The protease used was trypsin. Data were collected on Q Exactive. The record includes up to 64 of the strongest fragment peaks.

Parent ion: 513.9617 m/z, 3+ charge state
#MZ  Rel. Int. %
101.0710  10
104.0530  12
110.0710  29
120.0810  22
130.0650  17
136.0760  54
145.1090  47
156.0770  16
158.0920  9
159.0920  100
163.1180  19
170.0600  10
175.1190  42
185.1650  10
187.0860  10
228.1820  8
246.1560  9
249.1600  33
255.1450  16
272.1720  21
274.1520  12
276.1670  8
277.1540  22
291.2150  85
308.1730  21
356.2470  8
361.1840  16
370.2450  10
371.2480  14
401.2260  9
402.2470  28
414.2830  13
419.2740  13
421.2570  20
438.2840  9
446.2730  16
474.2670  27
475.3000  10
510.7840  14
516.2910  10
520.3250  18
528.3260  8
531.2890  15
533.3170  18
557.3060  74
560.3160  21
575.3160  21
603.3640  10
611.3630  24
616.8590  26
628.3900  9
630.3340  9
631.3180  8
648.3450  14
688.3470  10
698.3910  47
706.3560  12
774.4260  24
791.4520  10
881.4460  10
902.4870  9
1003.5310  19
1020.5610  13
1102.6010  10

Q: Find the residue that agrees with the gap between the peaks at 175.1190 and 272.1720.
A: They sit 97.0530 apart, and that matches proline (P) (residue mass 97.0528).

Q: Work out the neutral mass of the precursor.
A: 1538.863 Da, calculated as (m/z − 1.00728) × 3.

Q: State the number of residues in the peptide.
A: Residue count: 11.

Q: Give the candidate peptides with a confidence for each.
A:
* [iTRAQ4plex]-YIVTQYSLRPR (prob. 0.99)

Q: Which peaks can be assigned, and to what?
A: y1 at 175.1190, y2 at 272.1720, y5 at 628.3900, y6 at 791.4520, y8 at 1020.5610, y8²⁺ at 510.7840, y9²⁺ at 560.3160, y10²⁺ at 616.8590, b1 at 308.1730, b2 at 421.2570, b3 at 520.3250, y1-NH3 at 158.0920, y2-NH3 at 255.1450, y5-NH3 at 611.3630, y6-NH3 at 774.4260, y7-NH3 at 902.4870, y8-NH3 at 1003.5310, y9-NH3 at 1102.6010, b4-H2O at 603.3640, imm(Q) at 101.0710, imm(Y) at 136.0760, tag ion at 145.1090

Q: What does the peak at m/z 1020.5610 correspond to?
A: At m/z 1020.5610: y8, corresponding to the last 8 residues (TQYSLRPR), charge 1+.